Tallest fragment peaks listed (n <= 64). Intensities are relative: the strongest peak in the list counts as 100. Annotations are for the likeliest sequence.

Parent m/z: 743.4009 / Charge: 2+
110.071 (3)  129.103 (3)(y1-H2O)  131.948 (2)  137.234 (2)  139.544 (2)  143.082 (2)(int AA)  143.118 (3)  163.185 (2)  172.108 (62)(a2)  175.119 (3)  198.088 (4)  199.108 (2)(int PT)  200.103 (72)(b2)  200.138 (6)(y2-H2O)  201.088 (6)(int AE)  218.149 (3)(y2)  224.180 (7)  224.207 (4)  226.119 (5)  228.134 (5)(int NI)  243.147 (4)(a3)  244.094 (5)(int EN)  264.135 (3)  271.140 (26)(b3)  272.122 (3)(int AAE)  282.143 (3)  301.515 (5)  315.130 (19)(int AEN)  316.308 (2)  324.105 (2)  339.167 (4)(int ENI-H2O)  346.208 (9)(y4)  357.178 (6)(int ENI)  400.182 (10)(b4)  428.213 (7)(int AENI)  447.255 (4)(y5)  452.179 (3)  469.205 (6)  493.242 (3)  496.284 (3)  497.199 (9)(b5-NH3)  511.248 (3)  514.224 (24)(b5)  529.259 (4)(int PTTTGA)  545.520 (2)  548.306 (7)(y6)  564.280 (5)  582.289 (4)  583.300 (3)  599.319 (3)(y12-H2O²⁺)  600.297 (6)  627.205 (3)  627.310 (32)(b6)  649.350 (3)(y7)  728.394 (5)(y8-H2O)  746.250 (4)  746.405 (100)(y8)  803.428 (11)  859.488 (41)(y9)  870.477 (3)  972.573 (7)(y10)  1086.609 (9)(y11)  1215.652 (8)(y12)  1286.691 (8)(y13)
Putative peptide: [Carbamidomethyl]-AAAENIIPTTTGAAK
How sure: leaning
Could also be: nothing close

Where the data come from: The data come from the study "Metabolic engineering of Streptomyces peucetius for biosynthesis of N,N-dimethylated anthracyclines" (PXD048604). Derived from Streptomyces peucetius subsp. caesius. The digestion used trypsin. Instrument and fragmentation method: Q Exactive HF, HCD.